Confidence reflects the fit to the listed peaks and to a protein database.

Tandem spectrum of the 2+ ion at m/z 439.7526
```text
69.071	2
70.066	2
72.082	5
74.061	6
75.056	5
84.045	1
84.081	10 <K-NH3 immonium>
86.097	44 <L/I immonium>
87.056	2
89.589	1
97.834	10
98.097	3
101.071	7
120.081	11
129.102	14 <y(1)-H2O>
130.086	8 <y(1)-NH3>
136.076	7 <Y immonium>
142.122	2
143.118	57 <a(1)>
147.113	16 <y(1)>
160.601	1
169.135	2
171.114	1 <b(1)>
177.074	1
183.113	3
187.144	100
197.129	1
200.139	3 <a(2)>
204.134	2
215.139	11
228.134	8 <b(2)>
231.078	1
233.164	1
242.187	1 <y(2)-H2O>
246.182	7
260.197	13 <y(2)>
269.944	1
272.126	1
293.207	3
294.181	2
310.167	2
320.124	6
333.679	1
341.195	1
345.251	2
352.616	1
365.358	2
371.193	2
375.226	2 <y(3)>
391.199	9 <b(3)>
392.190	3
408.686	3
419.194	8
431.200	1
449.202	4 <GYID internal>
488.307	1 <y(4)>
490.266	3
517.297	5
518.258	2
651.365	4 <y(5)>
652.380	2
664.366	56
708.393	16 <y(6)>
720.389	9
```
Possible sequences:
1. [Carbamidomethyl]-IGYIDLK, high
Mods: carbamidomethylation on the N-terminus | Chemical formula: C41H67N9O12 | Calculated mass: 877.4909 Da | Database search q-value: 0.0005 | Measured neutral mass: 877.491 Da

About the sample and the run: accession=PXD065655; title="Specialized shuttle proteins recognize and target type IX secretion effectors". The sample under study is from Flavobacterium johnsoniae. The sample was digested using trypsin. Instrument: Q Exactive Plus. The peak lists were processed by MaxQuant, which moves fragments of known charge to their 1+ m/z.